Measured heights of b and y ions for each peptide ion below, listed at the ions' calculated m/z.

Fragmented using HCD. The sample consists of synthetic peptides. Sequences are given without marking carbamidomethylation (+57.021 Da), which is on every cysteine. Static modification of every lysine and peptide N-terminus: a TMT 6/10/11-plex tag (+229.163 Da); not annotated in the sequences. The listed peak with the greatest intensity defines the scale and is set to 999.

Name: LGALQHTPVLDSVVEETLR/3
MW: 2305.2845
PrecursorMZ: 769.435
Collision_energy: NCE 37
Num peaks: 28
175.12 160 y1
288.20 20 y2
343.25 150 b1
389.25 40 y3
400.28 30 b2
425.26 270 b6^2+
471.31 250 b3
475.78 350 b7^2+
518.29 80 y4
524.31 40 b8^2+
573.85 40 b9^2+
584.40 340 b4
630.39 20 b10^2+
647.34 60 y5
687.90 20 b11^2+
712.46 999 b5
731.42 30 b12^2+
746.40 140 y6
845.47 70 y7
849.51 130 b6
932.50 370 y8
950.56 90 b7
1047.53 260 y9
1066.59 40 b18^2+
1160.62 310 y10
1259.68 90 y11
1356.74 749 y12
1457.78 60 y13

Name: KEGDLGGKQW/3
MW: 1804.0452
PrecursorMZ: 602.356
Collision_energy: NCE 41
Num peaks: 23
205.10 30 y1
294.22 40 b1^2+
333.16 10 y2
358.74 130 b2^2+
387.25 40 b3^2+
444.76 999 b4^2+
501.31 60 b5^2+
529.82 80 b6^2+
558.33 90 b7^2+
690.41 60 y3
716.47 50 b2
736.96 10 b8^2+
747.44 90 y4
773.49 20 b3
804.46 200 y5
888.52 260 b4
917.54 210 y6
1001.60 30 b5
1032.57 30 y7
1058.62 50 b6
1089.59 70 y8
1115.65 50 b7
1218.63 60 y9

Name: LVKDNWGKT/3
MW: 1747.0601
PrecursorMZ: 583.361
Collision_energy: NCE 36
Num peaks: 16
343.25 302 b1
400.29 39 b3^2+
442.32 171 b2
457.81 999 b4^2+
477.32 92 y2
514.83 237 b5^2+
534.34 434 y3
607.87 118 b6^2+
636.38 92 b7^2+
653.88 210 y7^2+
703.41 355 y8^2+
720.42 237 y4
834.47 565 y5
914.61 92 b4
949.49 145 y6
1028.65 39 b5

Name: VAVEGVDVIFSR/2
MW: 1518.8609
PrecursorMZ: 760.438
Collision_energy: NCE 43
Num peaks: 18
175.12 509 y1
262.15 150 y2
329.24 689 b1
400.28 709 b2
409.22 150 y3
499.34 460 b3
522.30 130 y4
621.37 999 y5
628.39 310 b4
685.41 330 b5
736.40 70 y6
784.48 100 b6
892.49 270 y8
899.50 739 b7
998.57 170 b8
1021.53 130 y9
1120.60 100 y10
1191.64 260 y11

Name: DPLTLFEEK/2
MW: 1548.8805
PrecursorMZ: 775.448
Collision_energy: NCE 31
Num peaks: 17
345.20 999 b1
376.28 200 y1
442.25 30 b2
505.32 170 y2
555.33 120 b3
603.35 70 y8^2+
634.36 130 y3
656.38 130 b4
769.47 130 b5
781.43 230 y4
894.51 150 y5
916.53 90 b6
995.56 150 y6
1045.58 100 b7
1108.65 30 y7
1174.62 110 b8
1205.70 779 y8

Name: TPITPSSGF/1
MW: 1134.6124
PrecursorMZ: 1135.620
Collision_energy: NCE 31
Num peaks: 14
166.09 10 y1
223.11 20 y2
310.14 30 y3
331.22 609 b1
397.17 30 y4
428.27 10 b2
494.22 539 y5
541.35 470 b3
595.27 230 y6
642.40 999 b4
805.41 380 y8
826.49 90 b6
913.52 90 b7
970.54 60 b8

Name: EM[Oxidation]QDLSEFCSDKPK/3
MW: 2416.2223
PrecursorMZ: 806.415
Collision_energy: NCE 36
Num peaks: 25
359.21 190 b1
376.28 200 y1
415.80 999 y3^2+
473.33 500 y2
506.25 50 b2
516.83 100 y5^2+
596.84 80 y6^2+
670.38 200 y7^2+
734.90 60 y8^2+
749.33 120 b4
778.41 140 y9^2+
830.59 130 y3
834.96 240 y10^2+
862.42 20 b5
892.47 70 y11^2+
945.61 20 y4
949.45 20 b6
956.50 60 y12^2+
972.96 40 b12^2+
1032.65 80 y5
1078.49 70 b7
1192.68 80 y6
1339.74 20 y7
1555.82 20 y9
1587.65 60 b11

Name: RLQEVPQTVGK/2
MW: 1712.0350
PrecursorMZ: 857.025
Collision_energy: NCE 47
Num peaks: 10
376.28 705 y1
386.27 881 b1
433.30 970 y2
499.36 441 b2
532.37 294 y3
627.41 411 b3
633.41 294 y4
756.46 999 b4
855.52 264 b5
858.52 382 y6

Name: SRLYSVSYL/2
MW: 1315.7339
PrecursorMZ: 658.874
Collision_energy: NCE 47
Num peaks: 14
132.10 414 y1
295.17 390 y2
317.20 366 b1
375.23 268 b4^2+
418.75 999 b5^2+
468.28 268 b6^2+
473.30 536 b2
511.80 244 b7^2+
586.39 122 b3
749.45 195 b4
836.48 463 b5
935.55 122 b6
1000.55 73 y8
1022.58 73 b7